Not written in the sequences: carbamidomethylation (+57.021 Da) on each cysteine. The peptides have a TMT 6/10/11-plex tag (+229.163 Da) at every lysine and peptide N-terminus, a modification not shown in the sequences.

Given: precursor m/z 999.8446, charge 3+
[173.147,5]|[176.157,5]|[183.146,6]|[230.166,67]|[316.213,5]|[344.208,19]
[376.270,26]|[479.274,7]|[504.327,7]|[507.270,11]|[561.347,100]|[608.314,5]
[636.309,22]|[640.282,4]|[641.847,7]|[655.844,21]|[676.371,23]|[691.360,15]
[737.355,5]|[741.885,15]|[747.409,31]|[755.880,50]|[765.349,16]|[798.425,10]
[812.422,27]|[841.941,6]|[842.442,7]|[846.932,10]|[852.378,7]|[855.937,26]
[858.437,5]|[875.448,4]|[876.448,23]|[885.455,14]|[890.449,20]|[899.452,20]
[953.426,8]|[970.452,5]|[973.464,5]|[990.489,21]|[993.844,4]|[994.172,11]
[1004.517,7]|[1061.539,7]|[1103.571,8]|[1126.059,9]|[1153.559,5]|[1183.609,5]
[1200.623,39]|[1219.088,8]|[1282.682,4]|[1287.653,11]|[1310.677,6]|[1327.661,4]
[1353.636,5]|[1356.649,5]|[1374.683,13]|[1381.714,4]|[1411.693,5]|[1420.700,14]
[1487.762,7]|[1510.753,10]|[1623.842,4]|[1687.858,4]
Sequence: NYEESTKAELSSPLNEADGQK 0.99
PTMs: only the fixed ones; Formula: C120[13C]12H212N29[15N]3O46; Theoretical neutral mass: 2996.5547 Da; Mass error: -14.2 ppm; Matched intensity: 86%; Bond coverage: 20 of 20; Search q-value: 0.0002; Protein: BBSome complex member BBS2 (Bbs2, Q9CWF6); Organism: Mus musculus; Order not fixed by the main ion series: none
Fragment assignments: 230.17 = intact tag, 316.21 = a1, 344.21 = b1, 376.27 = y1, 479.27 = a2, 504.33 = y2, 507.27 = b2, 561.35 = y3, 608.31 = a3, 636.31 = b3, 640.28 = PLNEAD internal, 655.84 = b7^2, 676.37 = y4, 691.36 = b8^2, 737.36 = a4, 747.41 = y5, 755.88 = b9^2, 765.35 = b4, 812.42 = b10^2, 846.93 = b11-H2O^2, 852.38 = b5, 855.94 = b11^2, 858.44 = y6-H2O, 876.45 = y6, 890.45 = b12-H2O^2, 899.45 = b12^2, 953.43 = b6, 973.46 = y7-NH3, 990.49 = y7, 993.84 = precursor-H2O^3, 994.17 = precursor-NH3^3, 1004.52 = b14^2, 1061.54 = b15^2, 1103.57 = y8, 1126.06 = b16^2, 1200.62 = y9, 1219.09 = b18^2, 1282.68 = a7, 1287.65 = y10, 1310.68 = b7, 1327.66 = y20^2, 1374.68 = y11, 1381.71 = b8, 1487.76 = y12, 1510.75 = b9, 1623.84 = b10

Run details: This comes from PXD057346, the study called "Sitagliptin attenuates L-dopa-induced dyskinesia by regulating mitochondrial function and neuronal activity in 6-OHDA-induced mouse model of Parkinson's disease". Sampled organism(s): Mus musculus. Experimental condition: run type: fraction series; material: striatum; mixed conditions: vehicle + L-dopa and sitagliptin + L-dopa; fraction: fraction 09. For digestion, trypsin was used. Acquisition details: instrument Orbitrap Exploris 240, fragmentation HCD.